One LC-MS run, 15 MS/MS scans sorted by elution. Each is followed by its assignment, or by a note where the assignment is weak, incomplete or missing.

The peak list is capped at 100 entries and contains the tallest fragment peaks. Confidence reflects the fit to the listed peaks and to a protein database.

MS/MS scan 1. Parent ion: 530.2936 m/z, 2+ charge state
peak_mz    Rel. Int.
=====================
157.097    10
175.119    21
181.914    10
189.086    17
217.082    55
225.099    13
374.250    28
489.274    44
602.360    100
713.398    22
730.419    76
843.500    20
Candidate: TDIQIDGK(+14.02)R (80%) / TDIQID(+14.02)GKR (5%)
Ions assigned (best match):
175.119 y1
189.086 a2
217.082 b2
374.250 y3
489.274 y4
602.360 y5
713.398 y6-NH3
730.419 y6
843.500 y7

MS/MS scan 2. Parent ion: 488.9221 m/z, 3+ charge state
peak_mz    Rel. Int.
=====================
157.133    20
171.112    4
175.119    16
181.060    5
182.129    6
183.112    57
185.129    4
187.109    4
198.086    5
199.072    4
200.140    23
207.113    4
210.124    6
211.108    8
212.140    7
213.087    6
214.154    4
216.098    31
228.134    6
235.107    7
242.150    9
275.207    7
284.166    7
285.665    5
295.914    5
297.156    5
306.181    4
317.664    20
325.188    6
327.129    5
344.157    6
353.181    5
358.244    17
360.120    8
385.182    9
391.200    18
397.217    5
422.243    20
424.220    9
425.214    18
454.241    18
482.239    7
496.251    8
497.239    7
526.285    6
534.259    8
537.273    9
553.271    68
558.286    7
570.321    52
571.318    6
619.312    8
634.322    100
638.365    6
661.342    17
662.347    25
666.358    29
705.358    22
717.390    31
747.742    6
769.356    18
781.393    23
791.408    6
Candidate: no reliable match

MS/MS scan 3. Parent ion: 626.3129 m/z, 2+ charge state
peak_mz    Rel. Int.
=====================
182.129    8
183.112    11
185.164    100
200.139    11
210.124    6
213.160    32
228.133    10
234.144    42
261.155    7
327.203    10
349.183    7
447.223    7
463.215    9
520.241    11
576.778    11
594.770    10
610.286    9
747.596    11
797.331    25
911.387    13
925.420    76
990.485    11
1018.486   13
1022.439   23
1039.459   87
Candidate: VINPENLSESK with a sodium ion in place of a proton (+21.982 Da) (unlocalised) (40%)
Ions assigned:
185.164 a2
200.139 internal IN-CO
213.160 b2
228.133 internal IN
234.144 y2
327.203 b3
463.215 y8^2
520.241 y9^2
576.778 y10^2
925.420 y8
990.485 a9
1018.486 b9
1022.439 y9-NH3
1039.459 y9

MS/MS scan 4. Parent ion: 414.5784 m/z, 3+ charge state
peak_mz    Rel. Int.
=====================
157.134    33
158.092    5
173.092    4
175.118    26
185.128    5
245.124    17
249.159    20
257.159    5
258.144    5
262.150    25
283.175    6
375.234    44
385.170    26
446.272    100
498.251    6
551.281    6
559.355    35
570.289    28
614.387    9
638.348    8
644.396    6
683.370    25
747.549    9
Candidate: (+57.02)-KPTGEILAISR (50%) / K(+57.02)PTGEILAISR (15%) / KPTGE(+57.02)ILAISR (10%)
Ions assigned (best match):
157.134 internal LA-CO
158.092 y1-NH3
175.118 y1
185.128 internal LA
245.124 y2-NH3
262.150 y2
283.175 b2
375.234 y3
385.170 internal PTGE
446.272 y4
498.251 internal PTGEI
559.355 y5
570.289 b5
683.370 b6

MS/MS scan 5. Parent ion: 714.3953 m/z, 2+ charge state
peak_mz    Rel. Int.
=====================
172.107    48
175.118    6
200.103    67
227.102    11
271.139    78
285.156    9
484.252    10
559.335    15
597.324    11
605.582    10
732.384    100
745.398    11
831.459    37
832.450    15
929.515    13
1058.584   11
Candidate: (+57.02)-AAAVNIVPTSTGAAK (40%)
Ions assigned:
172.107 a2
200.103 b2
271.139 b3
285.156 internal AVN
484.252 b5
597.324 b6
732.384 y8
831.459 y9
1058.584 y11

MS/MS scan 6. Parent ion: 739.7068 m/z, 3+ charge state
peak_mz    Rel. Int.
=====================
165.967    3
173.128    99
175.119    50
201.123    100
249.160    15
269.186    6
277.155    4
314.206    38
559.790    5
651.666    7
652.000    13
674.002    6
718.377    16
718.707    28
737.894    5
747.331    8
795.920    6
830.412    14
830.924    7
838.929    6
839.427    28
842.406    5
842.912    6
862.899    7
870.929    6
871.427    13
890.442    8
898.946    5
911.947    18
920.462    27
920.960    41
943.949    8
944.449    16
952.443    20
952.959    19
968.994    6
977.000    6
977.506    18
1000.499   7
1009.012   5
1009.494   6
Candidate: unknown

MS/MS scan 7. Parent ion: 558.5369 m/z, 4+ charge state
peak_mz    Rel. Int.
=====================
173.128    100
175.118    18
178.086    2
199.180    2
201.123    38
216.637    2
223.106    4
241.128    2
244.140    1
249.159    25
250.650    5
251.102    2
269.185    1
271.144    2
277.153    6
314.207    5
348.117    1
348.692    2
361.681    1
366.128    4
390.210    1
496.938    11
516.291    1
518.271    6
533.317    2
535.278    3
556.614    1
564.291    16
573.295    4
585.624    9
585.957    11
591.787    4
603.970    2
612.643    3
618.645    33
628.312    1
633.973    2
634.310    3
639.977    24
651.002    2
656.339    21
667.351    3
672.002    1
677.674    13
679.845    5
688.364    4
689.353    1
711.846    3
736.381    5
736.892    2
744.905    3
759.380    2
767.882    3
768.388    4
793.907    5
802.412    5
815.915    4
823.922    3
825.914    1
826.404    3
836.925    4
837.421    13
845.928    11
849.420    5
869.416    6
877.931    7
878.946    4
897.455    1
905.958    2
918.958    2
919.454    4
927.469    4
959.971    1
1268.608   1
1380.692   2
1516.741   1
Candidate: no confident match

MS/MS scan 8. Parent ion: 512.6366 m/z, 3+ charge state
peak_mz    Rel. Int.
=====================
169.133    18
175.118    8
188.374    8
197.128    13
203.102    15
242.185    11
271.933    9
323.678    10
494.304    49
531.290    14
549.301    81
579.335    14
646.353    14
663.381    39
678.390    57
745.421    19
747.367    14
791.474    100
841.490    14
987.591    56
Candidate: SGIKYPVIVRFD(+14.02)K (20%) / SGIKYPVIVR(+14.02)FDK (15%)
Ions assigned (best match):
169.133 internal PV-CO
197.128 internal PV
242.185 internal IK
323.678 b6^2
494.304 y8^2
531.290 b5-H2O
549.301 b5
646.353 b6
678.390 y5
745.421 b7
791.474 y6
987.591 y8

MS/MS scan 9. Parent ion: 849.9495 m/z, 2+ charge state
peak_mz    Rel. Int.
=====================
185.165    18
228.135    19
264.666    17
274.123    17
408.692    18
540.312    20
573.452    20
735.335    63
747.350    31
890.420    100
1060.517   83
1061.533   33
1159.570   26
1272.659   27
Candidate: AGAAGVLVGIGPGAAC(+57.02)TSR(+14.02) (35%)
Ions assigned:
228.135 internal AGV
540.312 b7
890.420 y9
1060.517 y11
1159.570 y12
1272.659 y13

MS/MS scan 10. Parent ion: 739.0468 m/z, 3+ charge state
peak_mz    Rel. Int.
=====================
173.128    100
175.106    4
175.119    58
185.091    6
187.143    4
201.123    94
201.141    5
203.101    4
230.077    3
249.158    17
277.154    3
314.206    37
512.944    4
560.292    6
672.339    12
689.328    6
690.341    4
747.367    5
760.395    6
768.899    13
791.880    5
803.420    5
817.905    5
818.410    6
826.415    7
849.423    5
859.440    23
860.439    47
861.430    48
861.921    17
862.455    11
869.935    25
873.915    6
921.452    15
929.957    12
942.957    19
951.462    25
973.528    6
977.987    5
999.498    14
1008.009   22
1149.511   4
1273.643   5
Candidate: SLLYSDITR(+14.02)PGGNMYTTRR (20%) / SLLYSDITRPGGNMYTTR(+14.02)R (15%)
Ions assigned (best match):
173.128 a2
175.106 internal TT-CO
175.119 y1
185.091 internal TT-H2O
201.123 b2
203.101 internal TT
249.158 internal LY-CO
277.154 internal LY
314.206 b3
672.339 y17^3
768.899 y13^2
817.905 y14-NH3^2
818.410 y14-NH3^2 iso1
826.415 y14^2
861.430 y15-NH3^2
869.935 y15^2
942.957 b17^2
951.462 y16^2
999.498 y17-NH3^2
1008.009 y17^2

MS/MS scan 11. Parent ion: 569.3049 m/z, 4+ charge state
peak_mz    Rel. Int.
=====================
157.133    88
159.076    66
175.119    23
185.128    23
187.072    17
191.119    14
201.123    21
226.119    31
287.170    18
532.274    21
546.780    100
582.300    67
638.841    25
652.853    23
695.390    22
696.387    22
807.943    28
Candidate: ALFAEQPQLIAPGGNAYTSR(+14.02)R (35%)
Ions assigned:
157.133 a2
175.119 y1
185.128 b2
226.119 internal QP
532.274 b5
546.780 y10^2
582.300 y11^2
638.841 y12^2
807.943 y15^2

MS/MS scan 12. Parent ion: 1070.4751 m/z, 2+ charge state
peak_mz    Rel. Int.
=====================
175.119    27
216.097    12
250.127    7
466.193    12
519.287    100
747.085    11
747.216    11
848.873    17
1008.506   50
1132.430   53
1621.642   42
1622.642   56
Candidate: SQIDESSFTDGVAFDGSSIR with a sodium ion in place of a proton (+21.982 Da) (unlocalised) (40%)
Ions assigned:
175.119 y1
216.097 b2
466.193 b4
519.287 y5
1008.506 y10
1132.430 b10
1621.642 b15
1622.642 b15 iso1

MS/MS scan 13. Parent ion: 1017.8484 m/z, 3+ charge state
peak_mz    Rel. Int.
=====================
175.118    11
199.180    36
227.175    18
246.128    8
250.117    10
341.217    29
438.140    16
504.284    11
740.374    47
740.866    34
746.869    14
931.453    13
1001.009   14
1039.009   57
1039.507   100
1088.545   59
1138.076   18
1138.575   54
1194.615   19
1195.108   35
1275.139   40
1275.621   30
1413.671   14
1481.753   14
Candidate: LINYC(+57.02)LVVGGTGPLDEW(+15.99)GIAGQREVYR (30%)
Ions assigned:
175.118 y1
199.180 a2
227.175 b2
341.217 b3
438.140 internal NYC(+57.02)
504.284 b4
740.374 y12^2
931.453 y16^2
1039.009 y19^2
1039.507 y19^2 iso1
1088.545 y20^2
1138.076 y21^2
1194.615 y22^2
1195.108 y22^2 iso1

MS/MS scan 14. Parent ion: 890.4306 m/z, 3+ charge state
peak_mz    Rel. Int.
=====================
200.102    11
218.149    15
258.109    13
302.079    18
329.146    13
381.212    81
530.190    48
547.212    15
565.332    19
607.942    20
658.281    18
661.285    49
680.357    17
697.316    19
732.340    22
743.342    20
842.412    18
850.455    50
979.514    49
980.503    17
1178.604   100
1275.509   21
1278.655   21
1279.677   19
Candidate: M(+15.99)EAAE(-18.01)KLASNYDAVAQEAVDAIYAK (20%) / M(+15.99)E(-18.01)AAEKLASNYDAVAQEAVDAIYAK (20%)
Ions assigned (best match):
200.102 internal AQ
218.149 y2
258.109 internal QE
329.146 internal AQE
381.212 y3
530.190 b5
565.332 y5
658.281 b6
661.285 b12^2
680.357 y6
842.412 b8
850.455 y8
979.514 y9
1178.604 y11

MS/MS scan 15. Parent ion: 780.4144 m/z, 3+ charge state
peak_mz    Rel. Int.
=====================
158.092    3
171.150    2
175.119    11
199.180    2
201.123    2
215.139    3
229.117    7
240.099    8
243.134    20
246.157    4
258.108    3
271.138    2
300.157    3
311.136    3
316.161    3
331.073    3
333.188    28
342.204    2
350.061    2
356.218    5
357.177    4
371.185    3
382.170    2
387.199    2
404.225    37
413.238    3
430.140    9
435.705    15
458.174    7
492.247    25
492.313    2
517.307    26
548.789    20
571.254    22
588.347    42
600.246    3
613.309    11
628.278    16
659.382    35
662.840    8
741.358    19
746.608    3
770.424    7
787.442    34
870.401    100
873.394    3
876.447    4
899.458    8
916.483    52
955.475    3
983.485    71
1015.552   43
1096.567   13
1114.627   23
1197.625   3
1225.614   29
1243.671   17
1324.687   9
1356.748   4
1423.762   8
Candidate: M(+15.99)D(-18.01)NVIGLEIIEVVEQAAIASAR (85%)
Modifications: oxidation on M1 and dehydration on D2 | Precursor mass error: +0.5 ppm | Residues whose order the peaks leave open: M1-V4
Ions assigned:
158.092 y1-NH3
175.119 y1
201.123 internal EV-CO
215.139 internal LE-CO
229.117 internal EV
240.099 internal EQ-H2O
243.134 internal LE
246.157 y2
258.108 internal EQ
271.138 internal QAA
300.157 internal GLE
311.136 internal D(-18.01)NV
316.161 y3-NH3
333.188 y3
342.204 internal IEV
356.218 internal LEI
357.177 internal VEQ
387.199 y4-NH3
404.225 y4
413.238 internal IGLE
458.174 b4
517.307 y5
571.254 b5
588.347 y6
628.278 b6
659.382 y7
741.358 b7
770.424 y8-NH3
787.442 y8
870.401 b8
899.458 y9-NH3
916.483 y9
983.485 b9
1015.552 y10
1096.567 b10
1114.627 y11
1197.625 a11
1225.614 b11
1243.671 y12
1324.687 b12
1356.748 y13
1423.762 b13

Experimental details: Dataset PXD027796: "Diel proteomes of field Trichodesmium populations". The sample: organism: Trichodesmium; material: colonies of mixed morphology; setting: open ocean surface, subtropical Atlantic; extract: SDS protein extract, tryptic digest. Proteins were proteolysed with trypsin. The instrument used was Q Exactive HF.